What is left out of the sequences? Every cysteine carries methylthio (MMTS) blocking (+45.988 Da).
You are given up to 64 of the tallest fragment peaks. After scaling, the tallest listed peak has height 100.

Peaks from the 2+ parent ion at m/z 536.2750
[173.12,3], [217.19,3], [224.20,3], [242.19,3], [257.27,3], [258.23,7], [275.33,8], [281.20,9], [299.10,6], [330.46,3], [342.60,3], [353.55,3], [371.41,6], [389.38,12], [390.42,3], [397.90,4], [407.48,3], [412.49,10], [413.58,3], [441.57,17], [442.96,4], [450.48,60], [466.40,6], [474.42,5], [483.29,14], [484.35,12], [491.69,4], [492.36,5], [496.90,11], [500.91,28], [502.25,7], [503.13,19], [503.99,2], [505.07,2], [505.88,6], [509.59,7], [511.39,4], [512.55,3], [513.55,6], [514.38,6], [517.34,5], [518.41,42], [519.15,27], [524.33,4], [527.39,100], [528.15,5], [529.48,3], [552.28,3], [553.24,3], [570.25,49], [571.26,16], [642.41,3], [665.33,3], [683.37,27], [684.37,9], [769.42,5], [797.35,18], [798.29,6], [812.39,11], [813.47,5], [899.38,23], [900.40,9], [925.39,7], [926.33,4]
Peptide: ATSELSAHQK [99%]
PTMs: none
Calculated monoisotopic mass: 1070.5356 Da
Precursor error: -0.2 ppm
Matched intensity: 57%
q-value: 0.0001
Protein: Proteasome subunit alpha type (BEMITA_LOCUS12030, A0A9P0F5X3)
Location: 52-61
Taxon: Bemisia tabaci
Precursor neutral mass: 1070.535 Da
Peak assignments: 173.12 = b2, 242.19 = b3-H2O, 258.23 = y2-NH3, 450.48 = y8++, 483.29 = y4, 500.91 = y9++, 502.25 = b5, 527.39 = precursor-H2O++, 552.28 = y5-H2O, 553.24 = y5-NH3, 570.25 = y5, 665.33 = y6-H2O, 683.37 = y6, 684.37 = y6 13C, 769.42 = a8, 797.35 = b8, 798.29 = b8 13C, 812.39 = y7, 813.47 = y7 13C, 899.38 = y8, 900.40 = y8 13C, 925.39 = b9, 926.33 = b9 13C

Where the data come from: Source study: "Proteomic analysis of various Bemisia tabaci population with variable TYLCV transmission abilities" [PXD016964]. The origin of the sample is Bemisia tabaci. Experimental condition: material: whole adult insects; medium: cotton seedlings. Proteins were digested with trypsin. Acquired on LTQ Orbitrap Velos. Fragment masses are of low resolution, good to about 0.5 m/z.